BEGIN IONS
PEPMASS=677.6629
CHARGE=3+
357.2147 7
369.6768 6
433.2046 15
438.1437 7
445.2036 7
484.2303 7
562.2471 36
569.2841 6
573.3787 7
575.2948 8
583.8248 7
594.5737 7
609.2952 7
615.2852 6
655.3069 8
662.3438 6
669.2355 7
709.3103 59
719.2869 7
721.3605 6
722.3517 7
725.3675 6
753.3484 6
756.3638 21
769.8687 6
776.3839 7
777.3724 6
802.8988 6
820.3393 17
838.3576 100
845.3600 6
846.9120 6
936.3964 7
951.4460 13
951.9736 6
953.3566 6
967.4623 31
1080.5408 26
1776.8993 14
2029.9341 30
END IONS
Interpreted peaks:
433.2046	y3
562.2471	y4
709.3103	y5
838.3576	y6
951.4460	y7
609.2952	b5
756.3638	b6
967.4623	b8
484.2303	b8^2+
1080.5408	b9
820.3393	y6-H2O
369.6768	b6-H2O^2+
Top candidate: TLEHQFPNLLEFEEER (confidence 99%)
Calculated monoisotopic mass: 2029.9745 Da; Bond coverage: 8 of 15; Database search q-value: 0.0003; Protein match: Selenoprotein V (Selenov, A0ACD6B597); Residues: 267-282

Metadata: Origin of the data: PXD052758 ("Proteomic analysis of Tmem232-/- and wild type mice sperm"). Sample from Mus musculus. Experimental condition: material: sperm from caudal epididymis; time: 8 weeks old; multiplexed genotypes: Tmem232 knockout and wild type. Digestion: trypsin. Analysis was carried out on timsTOF Pro. Fragments with a clear isotope pattern were recalculated as singly charged ions.